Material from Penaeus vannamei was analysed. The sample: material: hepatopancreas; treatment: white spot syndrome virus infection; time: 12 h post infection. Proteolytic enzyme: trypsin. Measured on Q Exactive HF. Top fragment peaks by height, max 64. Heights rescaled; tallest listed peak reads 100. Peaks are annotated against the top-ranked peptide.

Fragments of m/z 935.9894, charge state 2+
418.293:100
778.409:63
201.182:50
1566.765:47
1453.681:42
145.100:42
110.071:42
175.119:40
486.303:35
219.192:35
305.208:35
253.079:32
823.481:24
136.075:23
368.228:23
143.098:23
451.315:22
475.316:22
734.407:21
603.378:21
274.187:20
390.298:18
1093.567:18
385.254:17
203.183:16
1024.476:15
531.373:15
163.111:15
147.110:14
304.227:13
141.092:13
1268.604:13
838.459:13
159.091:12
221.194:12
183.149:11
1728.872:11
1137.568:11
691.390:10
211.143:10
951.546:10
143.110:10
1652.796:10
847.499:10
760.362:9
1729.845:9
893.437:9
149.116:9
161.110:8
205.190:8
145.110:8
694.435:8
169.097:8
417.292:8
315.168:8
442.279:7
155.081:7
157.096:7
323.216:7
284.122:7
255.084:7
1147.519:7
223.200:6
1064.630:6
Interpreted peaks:
136.075 → immonium Y
175.119 → y1
183.149 → internal-PL-CO
211.143 → internal-PL
368.228 → y3-NH3
385.254 → y3
390.298 → a1
418.293 → b1
475.316 → b2
486.303 → y4
603.378 → b3
734.407 → b4
778.409 → y6
847.499 → b5
893.437 → y7
1024.476 → y8
1093.567 → b7
1137.568 → y9
1268.604 → y10
1453.681 → y12
1566.765 → b11-NH3
Top candidate: [+304.2054]-LGQMIMDYETPLR
Match confidence: very high, 99%
Mods: an iTRAQ 8-plex tag on the N-terminus
Elemental formula: C75[13C]7H135N20[15N]O24S2
Error: +0.4 ppm
Explained intensity: 47%
Backbone bonds with an ion: 10 of 12
Measured neutral mass: 1869.964 Da
Order not fixed by the main ion series: Y8-E9, P11-L12